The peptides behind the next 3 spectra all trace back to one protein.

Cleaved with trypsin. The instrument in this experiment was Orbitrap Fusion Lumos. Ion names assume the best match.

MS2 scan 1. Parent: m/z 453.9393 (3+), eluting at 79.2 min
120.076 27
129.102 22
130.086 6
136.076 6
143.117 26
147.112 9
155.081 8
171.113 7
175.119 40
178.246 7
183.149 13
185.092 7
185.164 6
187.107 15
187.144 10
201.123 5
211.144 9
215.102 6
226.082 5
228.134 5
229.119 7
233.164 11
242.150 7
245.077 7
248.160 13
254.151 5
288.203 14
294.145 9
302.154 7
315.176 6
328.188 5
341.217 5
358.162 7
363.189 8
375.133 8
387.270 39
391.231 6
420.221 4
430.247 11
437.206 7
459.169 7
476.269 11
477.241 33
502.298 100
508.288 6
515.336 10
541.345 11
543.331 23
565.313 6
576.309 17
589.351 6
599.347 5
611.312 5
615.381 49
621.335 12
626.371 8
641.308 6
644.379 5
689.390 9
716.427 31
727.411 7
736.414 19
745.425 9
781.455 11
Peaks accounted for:
y4 502.298
y5 615.381
y1 175.119
y3 387.270
y6 716.427
int. GI-CO 143.117
b5 543.331
int. DV-CO 187.107
y2 288.203
b4 430.247
a5 515.336
b7 745.425
b6-H2O 626.371
int. LD 229.119
b7-H2O 727.411
int. LMG 302.154
int. GI 171.113
int. DV 215.102
int. LD-CO 201.123
b6 644.379
int. LDV 328.188
Peptide call: KLMGITTLDVIR
Conf.: firm

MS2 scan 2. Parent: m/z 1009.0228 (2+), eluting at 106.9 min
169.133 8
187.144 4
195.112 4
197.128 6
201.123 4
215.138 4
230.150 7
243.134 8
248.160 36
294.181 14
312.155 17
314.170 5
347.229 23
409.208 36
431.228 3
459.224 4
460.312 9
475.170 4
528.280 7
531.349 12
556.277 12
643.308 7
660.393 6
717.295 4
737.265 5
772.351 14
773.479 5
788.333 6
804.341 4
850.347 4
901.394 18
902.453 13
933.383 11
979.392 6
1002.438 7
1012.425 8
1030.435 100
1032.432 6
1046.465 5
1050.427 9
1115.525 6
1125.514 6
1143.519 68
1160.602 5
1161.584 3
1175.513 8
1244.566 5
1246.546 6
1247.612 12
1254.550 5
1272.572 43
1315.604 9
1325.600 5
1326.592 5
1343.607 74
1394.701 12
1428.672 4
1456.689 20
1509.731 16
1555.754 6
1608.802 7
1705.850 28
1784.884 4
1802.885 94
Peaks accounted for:
y2 248.160
int. PPVD 409.208
y15 1705.850
y3 347.229
int. PVD 312.155
y13 1509.731
b3-H2O 294.181
y12 1394.701
y5 531.349
int. PPVDF 556.277
y4 460.312
int. PPVDFS 643.308
y14 1608.802
y2-H2O 230.150
b2-H2O 197.128
y6 660.393
b10 1115.525
y7 773.479
y10 1160.602
b11 1244.566
int. LEA 314.170
b2 215.138
a2 187.144
y16-H2O 1784.884
int. SEEE 475.170
int. PVDF 459.224
Peptide call: ITPPVDFSEEELEAIVTK
Conf.: firm

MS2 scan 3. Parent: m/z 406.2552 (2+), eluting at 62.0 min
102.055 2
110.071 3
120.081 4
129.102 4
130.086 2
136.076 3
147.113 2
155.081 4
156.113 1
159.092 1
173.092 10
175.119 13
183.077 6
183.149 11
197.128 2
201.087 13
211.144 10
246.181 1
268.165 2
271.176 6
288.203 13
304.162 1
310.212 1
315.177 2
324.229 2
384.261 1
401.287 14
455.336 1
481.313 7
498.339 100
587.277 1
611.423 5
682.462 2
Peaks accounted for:
y4 498.339
y3 401.287
y1 175.119
b2 201.087
y2 288.203
int. IP-CO 183.149
int. IP 211.144
a2 173.092
y4-NH3 481.313
y2-NH3 271.176
b2-H2O 183.077
y5 611.423
y6 682.462
a1 102.055
int. IPI 324.229
y3-NH3 384.261
Peptide call: EAIPIIR
Conf.: firm

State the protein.
Malate dehydrogenase (g.33268, A0A1B6EU66, Cuerna arida).

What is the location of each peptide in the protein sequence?
KLMGITTLDVIR (50-61), ITPPVDFSEEELEAIVTK (97-114), EAIPIIR (201-207).

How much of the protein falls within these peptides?
Sequence coverage is 17% (37 of 220 residues).